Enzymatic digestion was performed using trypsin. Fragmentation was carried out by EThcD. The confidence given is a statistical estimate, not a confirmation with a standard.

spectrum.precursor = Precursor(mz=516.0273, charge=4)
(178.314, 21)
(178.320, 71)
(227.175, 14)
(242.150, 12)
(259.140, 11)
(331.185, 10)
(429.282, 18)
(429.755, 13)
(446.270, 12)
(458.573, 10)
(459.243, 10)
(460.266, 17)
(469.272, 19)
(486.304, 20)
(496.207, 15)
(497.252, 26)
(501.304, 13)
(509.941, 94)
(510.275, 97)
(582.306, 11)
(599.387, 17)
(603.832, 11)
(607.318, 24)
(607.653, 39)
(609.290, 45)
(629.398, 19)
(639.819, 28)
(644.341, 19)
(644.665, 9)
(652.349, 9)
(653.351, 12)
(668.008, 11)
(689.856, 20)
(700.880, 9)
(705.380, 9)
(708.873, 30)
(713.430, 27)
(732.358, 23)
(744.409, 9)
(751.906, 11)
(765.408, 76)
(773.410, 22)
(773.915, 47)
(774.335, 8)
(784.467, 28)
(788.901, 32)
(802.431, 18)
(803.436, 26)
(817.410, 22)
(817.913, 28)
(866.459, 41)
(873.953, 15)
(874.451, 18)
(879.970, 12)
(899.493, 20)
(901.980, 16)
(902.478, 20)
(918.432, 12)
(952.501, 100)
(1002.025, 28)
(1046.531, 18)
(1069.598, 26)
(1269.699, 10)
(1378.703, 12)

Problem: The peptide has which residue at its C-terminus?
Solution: Arginine (R).

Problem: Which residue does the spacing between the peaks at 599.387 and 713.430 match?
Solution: Taking the difference yields 114.043, in agreement with asparagine (N), residue mass 114.043.

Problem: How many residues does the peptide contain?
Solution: A total of 20 residues.

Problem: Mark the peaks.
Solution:
- b2, 242.150
- y2-17, 259.140
- z3, 331.185
- c4, 429.282
- z4, 459.243
- b5, 469.272
- c5, 486.304
- z9^2, 497.252
- z11^2, 582.306
- c6, 599.387
- c12^2, 603.832
- y18^3, 607.318
- y18^3 13C, 607.653
- z12^2, 639.819
- z19^3, 644.665
- c14^2, 689.856
- c7, 713.430
- z14^2, 732.358
- c8, 784.467
- z15^2, 788.901
- c16^2, 802.431
- z16^2, 817.410
- z16^2 13C, 817.913
- c17^2, 866.459
- z17^2, 873.953
- z17^2 13C, 874.451
- c9, 899.493
- c18^2, 901.980
- c18^2 13C, 902.478
- c19^2, 952.501
- c11, 1069.598
- c14, 1378.703

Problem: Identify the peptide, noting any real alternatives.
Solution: LQGLGINADGIHGDKPQATR - secure, 99%

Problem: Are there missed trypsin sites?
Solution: No, none.